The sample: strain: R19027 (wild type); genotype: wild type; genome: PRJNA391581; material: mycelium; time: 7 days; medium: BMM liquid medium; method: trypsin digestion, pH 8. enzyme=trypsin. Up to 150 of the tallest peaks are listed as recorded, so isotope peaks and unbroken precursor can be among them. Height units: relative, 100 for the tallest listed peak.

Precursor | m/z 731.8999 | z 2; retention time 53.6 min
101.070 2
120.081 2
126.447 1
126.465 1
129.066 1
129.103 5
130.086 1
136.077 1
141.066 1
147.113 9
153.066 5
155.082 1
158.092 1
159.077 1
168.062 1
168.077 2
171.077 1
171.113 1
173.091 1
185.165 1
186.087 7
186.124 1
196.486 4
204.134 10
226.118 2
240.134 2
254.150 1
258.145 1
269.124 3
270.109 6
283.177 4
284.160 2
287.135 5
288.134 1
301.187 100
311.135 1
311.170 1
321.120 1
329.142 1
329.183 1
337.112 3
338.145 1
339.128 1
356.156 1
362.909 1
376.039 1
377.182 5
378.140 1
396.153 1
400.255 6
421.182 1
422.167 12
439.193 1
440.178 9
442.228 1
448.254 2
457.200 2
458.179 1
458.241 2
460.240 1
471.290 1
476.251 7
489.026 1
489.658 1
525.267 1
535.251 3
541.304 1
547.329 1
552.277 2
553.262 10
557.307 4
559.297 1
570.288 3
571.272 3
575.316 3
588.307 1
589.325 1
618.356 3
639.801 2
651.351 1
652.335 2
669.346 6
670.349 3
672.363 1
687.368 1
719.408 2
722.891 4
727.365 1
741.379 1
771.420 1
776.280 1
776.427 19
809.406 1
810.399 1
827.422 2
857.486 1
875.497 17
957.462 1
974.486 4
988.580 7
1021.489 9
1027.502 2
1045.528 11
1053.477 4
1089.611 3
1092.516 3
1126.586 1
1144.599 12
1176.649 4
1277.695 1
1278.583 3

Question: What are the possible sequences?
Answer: QGTSTLVGTFAVPGK [0.99]

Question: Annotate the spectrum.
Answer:
101.070	a1
120.081	immonium F
129.103	y1-H2O
130.086	y1-NH3
141.066	int. GT-H2O
147.113	y1
155.082	int. PG
158.092	a2
159.077	int. GT
168.077	b2-H2O
171.113	int. AV
186.087	b2
186.124	y2-H2O
204.134	y2
240.134	int. VGT-H2O
254.150	int. VPG
258.145	int. VGT
269.124	b3-H2O
270.109	b3-NH3
283.177	y3-H2O
284.160	y3-NH3
287.135	b3
301.187	y3
356.156	b4-H2O
377.182	int. GTFA
400.255	y4
457.200	b5-H2O
471.290	y5
570.288	b6-H2O
571.272	b6-NH3
588.307	b6
618.356	y6
669.346	b7-H2O
670.349	b7-H2O 13C
687.368	b7
719.408	y7
722.891	precursor-H2O++
727.365	b8-NH3
776.427	y8
827.422	b9-H2O
857.486	y9-H2O
875.497	y9
974.486	b10-H2O
988.580	y10
1045.528	b11-H2O
1144.599	b12-H2O
1176.649	y12
1277.695	y13

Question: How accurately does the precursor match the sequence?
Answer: Error +1.7 ppm vs. calculated m/z 731.8986.